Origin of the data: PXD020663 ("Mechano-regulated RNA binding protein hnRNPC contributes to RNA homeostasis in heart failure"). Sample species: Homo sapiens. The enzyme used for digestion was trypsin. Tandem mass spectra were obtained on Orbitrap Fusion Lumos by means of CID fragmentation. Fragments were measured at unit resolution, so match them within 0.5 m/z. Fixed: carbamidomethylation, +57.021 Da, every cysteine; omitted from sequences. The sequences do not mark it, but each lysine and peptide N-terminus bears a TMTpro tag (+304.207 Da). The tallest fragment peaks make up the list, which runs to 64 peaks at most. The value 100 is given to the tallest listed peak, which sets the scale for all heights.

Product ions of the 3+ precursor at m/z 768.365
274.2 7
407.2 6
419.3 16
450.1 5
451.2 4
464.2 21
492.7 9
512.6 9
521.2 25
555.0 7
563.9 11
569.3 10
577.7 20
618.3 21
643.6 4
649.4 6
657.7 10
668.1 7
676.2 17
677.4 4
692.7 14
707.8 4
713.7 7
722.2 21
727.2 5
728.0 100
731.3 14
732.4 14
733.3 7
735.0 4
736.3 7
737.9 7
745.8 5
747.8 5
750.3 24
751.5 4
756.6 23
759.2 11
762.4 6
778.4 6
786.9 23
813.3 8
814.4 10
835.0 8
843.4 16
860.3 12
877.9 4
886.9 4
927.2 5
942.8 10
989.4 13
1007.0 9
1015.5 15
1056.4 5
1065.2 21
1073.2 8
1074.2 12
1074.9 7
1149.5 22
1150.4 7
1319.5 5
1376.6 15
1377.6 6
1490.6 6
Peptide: NPCHNGGLCEEISQEVR
Assignment confidence: 99%
Not ruled out: none close
Molecular formula: C87[13C]7H152N28[15N]2O33S2
Theoretical neutral mass: 2302.0755 Da
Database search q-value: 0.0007
Protein match: Lactadherin (MFGE8, Q08431)
Residues the ladder does not order: P2-C3, Q14-E15
Identified fragments: 521.2: b_7++, 786.9: b_11++, 1149.5: y_9, 464.2: b_5++, 618.3: y_5, 722.2: b_10++, 1065.2: b_16++, 577.7: b_8++, 676.2: b_3, 843.4: b_12++, 419.3: b_1, 1376.6: y_12, 1015.5: b_15++, 731.3: y_6, 989.4: y_8, 860.3: y_7, 942.8: y_16++, 814.4: y_14++, 569.3: b_8-NH3++ or b_8-H2O++, 657.7: b_9++, 492.7: b_6++, 813.3: b_4, 1150.4: y_9 13C, 274.2: y_2, 1490.6: y_13, 1377.6: y_12 13C, 407.2: b_4++, 762.4: prec-H2O+++, 1319.5: y_11, 927.2: b_5, 745.8: y_13++, 877.9: b_13-H2O++, 677.4: b_3 13C, 886.9: b_13++